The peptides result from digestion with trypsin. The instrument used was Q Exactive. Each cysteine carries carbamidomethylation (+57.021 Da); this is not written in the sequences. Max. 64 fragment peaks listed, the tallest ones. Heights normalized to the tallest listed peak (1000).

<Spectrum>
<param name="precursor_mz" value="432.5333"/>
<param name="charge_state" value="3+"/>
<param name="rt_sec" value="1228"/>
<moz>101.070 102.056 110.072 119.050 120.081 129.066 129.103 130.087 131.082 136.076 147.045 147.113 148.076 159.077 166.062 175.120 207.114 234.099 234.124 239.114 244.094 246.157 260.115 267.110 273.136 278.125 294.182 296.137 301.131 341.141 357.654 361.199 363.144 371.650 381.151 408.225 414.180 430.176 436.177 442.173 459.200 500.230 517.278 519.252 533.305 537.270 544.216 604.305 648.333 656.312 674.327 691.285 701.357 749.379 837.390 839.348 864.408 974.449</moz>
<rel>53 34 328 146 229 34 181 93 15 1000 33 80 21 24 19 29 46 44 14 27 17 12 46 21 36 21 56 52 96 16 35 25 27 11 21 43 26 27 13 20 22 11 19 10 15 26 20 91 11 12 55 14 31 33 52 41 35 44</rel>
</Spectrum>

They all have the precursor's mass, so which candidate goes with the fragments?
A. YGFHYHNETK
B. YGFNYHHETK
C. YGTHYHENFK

Answer: C

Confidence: 0.99
Assigned peaks:
m/z 147.113: y1
m/z 294.182: y2
m/z 408.225: y3
m/z 537.270: y4
m/z 674.327: y5
m/z 837.390: y6
m/z 974.449: y7
m/z 459.200: b4
m/z 129.103: y1-H2O
m/z 130.087: y1-NH3
m/z 656.312: y5-H2O
m/z 131.082: int(GT-CO)
m/z 159.077: int(GT)
m/z 239.114: int(TH)
m/z 244.094: int(EN)
m/z 267.110: int(HE)
m/z 273.136: int(HY-CO)
m/z 278.125: int(GTH-H2O)
m/z 296.137: int(GTH)
m/z 301.131: int(HY)
m/z 363.144: int(HEN-H2O)
m/z 381.151: int(HEN)
m/z 430.176: int(YHE)
m/z 544.216: int(YHEN)
m/z 102.056: immonium E
m/z 110.072: immonium H
m/z 120.081: immonium F
m/z 136.076: immonium Y